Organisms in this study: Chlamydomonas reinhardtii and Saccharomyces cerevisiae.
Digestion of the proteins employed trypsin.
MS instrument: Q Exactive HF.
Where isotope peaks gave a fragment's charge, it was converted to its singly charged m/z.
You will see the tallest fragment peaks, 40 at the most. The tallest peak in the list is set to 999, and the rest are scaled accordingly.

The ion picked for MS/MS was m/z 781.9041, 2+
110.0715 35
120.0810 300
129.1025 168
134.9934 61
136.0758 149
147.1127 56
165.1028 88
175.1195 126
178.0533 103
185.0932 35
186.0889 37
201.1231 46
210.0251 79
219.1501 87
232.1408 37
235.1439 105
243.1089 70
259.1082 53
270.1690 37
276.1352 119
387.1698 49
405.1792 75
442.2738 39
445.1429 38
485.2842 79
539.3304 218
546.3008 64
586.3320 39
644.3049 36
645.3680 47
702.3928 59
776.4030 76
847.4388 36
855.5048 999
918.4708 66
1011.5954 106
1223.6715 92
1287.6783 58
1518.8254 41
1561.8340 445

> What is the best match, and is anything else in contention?
FQEM[Oxidation]GVPIVSNIGR
Probability correct: 0.99

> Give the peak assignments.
{"120.0810": "Imm-F", "175.1195": "y1", "232.1408": "y2", "259.1082": "b2-NH3", "276.1352": "b2", "387.1698": "b3-H2O", "405.1792": "b3", "546.3008": "y5", "644.3049": "b6-CH4SO", "645.3680": "y6", "855.5048": "y8", "1011.5954": "y10", "1223.6715": "y12-CH4SO", "1287.6783": "y12"}

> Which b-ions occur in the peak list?
b2 and b3.

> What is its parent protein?
Small ribosomal subunit protein bS1m (MRP51, Q02950, Saccharomyces cerevisiae), residues 90 to 103.